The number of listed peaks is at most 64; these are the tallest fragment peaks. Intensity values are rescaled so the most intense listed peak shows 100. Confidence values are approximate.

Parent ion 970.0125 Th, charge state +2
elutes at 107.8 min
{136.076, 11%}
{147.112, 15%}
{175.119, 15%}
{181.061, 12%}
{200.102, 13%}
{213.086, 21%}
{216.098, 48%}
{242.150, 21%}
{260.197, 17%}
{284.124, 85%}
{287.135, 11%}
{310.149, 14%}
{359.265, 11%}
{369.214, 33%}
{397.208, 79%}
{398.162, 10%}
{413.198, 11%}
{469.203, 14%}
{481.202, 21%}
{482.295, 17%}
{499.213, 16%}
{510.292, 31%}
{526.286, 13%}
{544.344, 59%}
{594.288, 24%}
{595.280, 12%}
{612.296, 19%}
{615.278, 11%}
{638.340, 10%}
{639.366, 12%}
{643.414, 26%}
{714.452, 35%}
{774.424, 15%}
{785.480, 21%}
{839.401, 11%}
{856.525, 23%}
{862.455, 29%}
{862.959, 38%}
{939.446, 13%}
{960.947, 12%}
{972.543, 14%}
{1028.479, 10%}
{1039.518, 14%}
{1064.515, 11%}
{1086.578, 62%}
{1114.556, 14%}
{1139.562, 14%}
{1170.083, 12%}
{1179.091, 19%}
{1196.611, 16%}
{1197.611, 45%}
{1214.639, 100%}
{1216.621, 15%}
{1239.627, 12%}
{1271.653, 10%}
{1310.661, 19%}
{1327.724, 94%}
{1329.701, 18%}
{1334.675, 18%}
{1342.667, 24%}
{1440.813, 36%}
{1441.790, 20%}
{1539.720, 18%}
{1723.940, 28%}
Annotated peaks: 147.112 [y1] | 213.086 [internal PD] | 216.098 [b2] | 242.150 [internal IQ] | 260.197 [y2] | 284.124 [internal PDA] | 359.265 [y3] | 397.208 [internal PDAL] | 481.202 [b5-H2O] | 499.213 [b5] | 510.292 [internal PDALI] | 544.344 [y5] | 594.288 [b6-H2O] | 612.296 [b6] | 643.414 [y6] | 714.452 [y7] | 785.480 [y8] | 856.525 [y9] | 862.455 [y17²⁺] | 862.959 [y17²⁺+i] | 1086.578 [y11] | 1197.611 [y12-NH3] | 1214.639 [y12] | 1327.724 [y13] | 1440.813 [y14] | 1723.940 [y17]
Suggested sequence: SQPDALIQDDAAAVGQVIK
Assignment confidence: 0.99
Modified residues: none | Monoisotopic mass: 1938.0058 Da | Intensity explained: 65% | Backbone bonds with an ion: 13 of 18 | From protein: 5-oxoprolinase subunit A (pxpA, A0ABM5M4J7) | Position in protein: 181-199 | Species: Bacillus atrophaeus

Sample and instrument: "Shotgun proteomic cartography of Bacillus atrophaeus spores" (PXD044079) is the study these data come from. Sample organism: Bacillus atrophaeus ATCC 9372. The sample: strain: ATCC 9372; material: spores; extract: SDS-PAGE single band, trypsin digest. Digestion: trypsin. These spectra were measured on Q Exactive HF.